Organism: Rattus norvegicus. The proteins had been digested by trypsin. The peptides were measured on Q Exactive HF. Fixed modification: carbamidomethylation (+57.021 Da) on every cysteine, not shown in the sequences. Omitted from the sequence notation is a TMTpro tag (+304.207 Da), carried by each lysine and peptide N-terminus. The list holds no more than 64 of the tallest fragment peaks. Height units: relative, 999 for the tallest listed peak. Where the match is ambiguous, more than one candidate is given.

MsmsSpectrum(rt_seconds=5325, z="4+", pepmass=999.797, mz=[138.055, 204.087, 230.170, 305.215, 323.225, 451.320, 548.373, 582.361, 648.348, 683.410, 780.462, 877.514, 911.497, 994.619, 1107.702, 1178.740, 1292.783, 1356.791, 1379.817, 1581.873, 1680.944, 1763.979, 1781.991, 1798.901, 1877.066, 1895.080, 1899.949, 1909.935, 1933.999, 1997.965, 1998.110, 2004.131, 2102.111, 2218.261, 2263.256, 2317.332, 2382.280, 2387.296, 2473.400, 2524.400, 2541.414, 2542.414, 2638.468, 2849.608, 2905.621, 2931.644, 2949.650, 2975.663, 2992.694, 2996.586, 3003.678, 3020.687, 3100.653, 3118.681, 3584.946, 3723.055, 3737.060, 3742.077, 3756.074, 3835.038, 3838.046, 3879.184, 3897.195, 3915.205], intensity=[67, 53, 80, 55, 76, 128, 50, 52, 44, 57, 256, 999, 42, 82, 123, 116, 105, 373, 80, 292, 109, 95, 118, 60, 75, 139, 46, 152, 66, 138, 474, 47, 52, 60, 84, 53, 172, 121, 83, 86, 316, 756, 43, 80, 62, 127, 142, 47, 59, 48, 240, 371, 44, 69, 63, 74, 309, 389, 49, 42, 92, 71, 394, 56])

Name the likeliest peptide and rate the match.
KQELANSSDVTLPDRPLS(ph)PPLTAPPTMK (almost certain)

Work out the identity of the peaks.
| m/z | ion |
|---|---|
| 877.514 | y5 |
| 2542.414 | b18-98 |
| 1356.791 | y10 |
| 1581.873 | b9 |
| 780.462 | y4 |
| 1895.080 | b12 |
| 451.320 | y1 |
| 1107.702 | b4 |
| 1781.991 | b11 |
| 1178.740 | b5 |
| 1680.944 | b10 |
| 1292.783 | b6 |
| 1763.979 | b11-18 |
| 2263.256 | b15 |
| 2473.400 | b17 |
| 994.619 | b3 |
| 1379.817 | b7 |
| 2849.608 | b21-98 |
| 1877.066 | b12-18 |
| 2218.261 | y18-98 |
| 683.410 | y3 |
| 305.215 | intact tag |
| 2317.332 | y19-98 |
| 582.361 | y2 |
| 2102.111 | y16 |
| 2004.131 | y16-98 |

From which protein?
RAP1 GTPase activating protein 2 (Rap1gap2, A0A8I6AMZ1), residues 105 to 132.

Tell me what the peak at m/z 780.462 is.
You are looking at y4 at m/z 780.462, which corresponds to the last 4 residues (PTMK), charge 1+.